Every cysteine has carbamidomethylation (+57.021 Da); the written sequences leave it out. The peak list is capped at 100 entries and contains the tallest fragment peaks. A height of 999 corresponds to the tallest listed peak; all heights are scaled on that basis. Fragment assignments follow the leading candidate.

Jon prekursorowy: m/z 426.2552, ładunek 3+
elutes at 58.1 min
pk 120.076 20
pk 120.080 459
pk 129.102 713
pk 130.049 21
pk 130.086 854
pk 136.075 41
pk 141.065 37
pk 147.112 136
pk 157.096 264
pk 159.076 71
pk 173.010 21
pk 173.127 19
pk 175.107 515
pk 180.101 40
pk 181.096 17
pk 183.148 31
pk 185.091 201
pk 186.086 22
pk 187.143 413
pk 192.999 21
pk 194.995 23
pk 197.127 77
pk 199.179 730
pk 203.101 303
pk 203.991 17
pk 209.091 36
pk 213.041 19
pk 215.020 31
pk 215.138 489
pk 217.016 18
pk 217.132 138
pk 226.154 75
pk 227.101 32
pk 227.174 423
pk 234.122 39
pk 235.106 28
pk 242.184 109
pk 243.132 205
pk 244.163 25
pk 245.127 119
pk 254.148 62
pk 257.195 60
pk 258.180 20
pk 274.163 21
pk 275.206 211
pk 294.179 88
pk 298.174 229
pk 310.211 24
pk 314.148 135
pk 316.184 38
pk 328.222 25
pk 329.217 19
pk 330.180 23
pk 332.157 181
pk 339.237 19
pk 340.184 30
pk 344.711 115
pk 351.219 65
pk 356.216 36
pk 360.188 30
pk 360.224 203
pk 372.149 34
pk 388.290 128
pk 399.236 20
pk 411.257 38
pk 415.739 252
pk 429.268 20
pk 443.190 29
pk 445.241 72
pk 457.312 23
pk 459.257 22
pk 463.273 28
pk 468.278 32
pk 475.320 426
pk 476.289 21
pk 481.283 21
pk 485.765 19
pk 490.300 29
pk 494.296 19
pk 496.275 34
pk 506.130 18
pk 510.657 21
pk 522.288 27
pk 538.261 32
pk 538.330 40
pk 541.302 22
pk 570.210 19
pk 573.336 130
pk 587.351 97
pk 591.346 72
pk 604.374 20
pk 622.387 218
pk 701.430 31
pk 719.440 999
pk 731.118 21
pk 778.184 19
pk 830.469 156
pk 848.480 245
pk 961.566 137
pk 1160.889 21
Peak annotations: 120.080 immonium F | 129.102 y(1)-H2O+ | 130.086 y(1)-NH3+ | 147.112 y(1)+ | 175.107 a(2)+ | 185.091 b(2)-H2O+ | 187.143 internal-TL-CO | 197.127 internal-TL-H2O | 199.179 internal-LL-CO | 203.101 b(2)+ | 209.091 internal-EP-H2O | 215.138 internal-TL | 217.132 internal-PF-CO | 227.101 internal-EP | 227.174 internal-LL | 235.106 internal-FS | 242.184 internal-LK | 243.132 internal-LE | 245.127 internal-PF | 257.195 y(2)-H2O+ | 258.180 y(2)-NH3+ | 275.206 y(2)+ | 298.174 b(3)-H2O+ | 310.211 internal-TLL-H2O | 314.148 internal-PFS-H2O | 316.184 b(3)+ | 328.222 internal-TLL | 329.217 internal-SLK | 332.157 internal-PFS | 340.184 internal-LEP | 351.219 y(6)-H2O++ | 356.216 internal-LLE | 360.224 y(6)++ | 388.290 y(3)+ | 411.257 b(4)-H2O+ | 415.739 y(7)-H2O++ | 429.268 b(4)+ | 445.241 internal-PFSL | 457.312 y(4)-H2O+ | 475.320 y(4)+ | 481.283 y(8)++ | 573.336 internal-PFSLK | 604.374 y(5)-H2O+ | 622.387 y(5)+ | 701.430 y(6)-H2O+ | 719.440 y(6)+ | 830.469 y(7)-H2O+ | 848.480 y(7)+ | 961.566 y(8)+
Rank 1: TTLLEPFSLKK
Conf.: almost certain, 99%
Lower-ranked matches: none
Mods: none
Chemical formula: C60H101N13O17
Monoisotopic mass: 1275.7438 Da
Precursor error: -0.1 ppm
Bonds covered: 9 of 10
Order not fixed by the main ion series: none

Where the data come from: Organism: Saccharomyces cerevisiae. Experimental condition: strain: BY4742 derivative; material: purified oligosaccharyltransferase complex; genotype: OST3 complex only (ost6 deletion, OST3 overexpression, OST4-1D4 tag); extract: tryptic peptides, EndoH deglycosylated. The peptides result from digestion with trypsin. Spectra were acquired by HCD fragmentation; the instrument was Q Exactive.